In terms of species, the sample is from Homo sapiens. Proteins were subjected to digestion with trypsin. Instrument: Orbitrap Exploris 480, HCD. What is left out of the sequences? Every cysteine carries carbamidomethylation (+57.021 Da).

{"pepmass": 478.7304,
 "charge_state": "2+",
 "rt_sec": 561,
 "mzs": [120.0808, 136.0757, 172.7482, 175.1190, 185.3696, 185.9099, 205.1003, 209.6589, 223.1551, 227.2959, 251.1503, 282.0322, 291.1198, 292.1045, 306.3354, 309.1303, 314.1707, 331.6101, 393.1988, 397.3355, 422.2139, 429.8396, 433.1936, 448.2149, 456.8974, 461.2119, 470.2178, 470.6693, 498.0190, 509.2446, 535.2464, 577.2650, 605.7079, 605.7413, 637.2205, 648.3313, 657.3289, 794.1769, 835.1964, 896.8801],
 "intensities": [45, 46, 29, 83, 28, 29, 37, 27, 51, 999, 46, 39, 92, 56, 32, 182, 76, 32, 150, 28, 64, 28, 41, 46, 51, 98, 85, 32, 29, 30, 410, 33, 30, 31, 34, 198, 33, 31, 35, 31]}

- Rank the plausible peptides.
  GNHLSGSER
Match probability: 99%

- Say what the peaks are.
  175.12 is y(1) +R, 448.21 is y(4) +GSE, 535.25 is y(5) +S, 648.33 is y(6) +L, 393.20 is y(7)²⁺ +H, 309.13 is b(3) +GNH, 422.21 is b(4) +L, 509.24 is b(5) +S, 291.12 is b(3)-H2O, 292.10 is b(3)-NH3, 470.22 is prec-NH3²⁺, 223.16 is int. HL-CO, 251.15 is int. HL

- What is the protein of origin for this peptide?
  Transforming growth factor-beta-induced protein ig-h3 (TGFBI, Q15582), residues 401 to 409.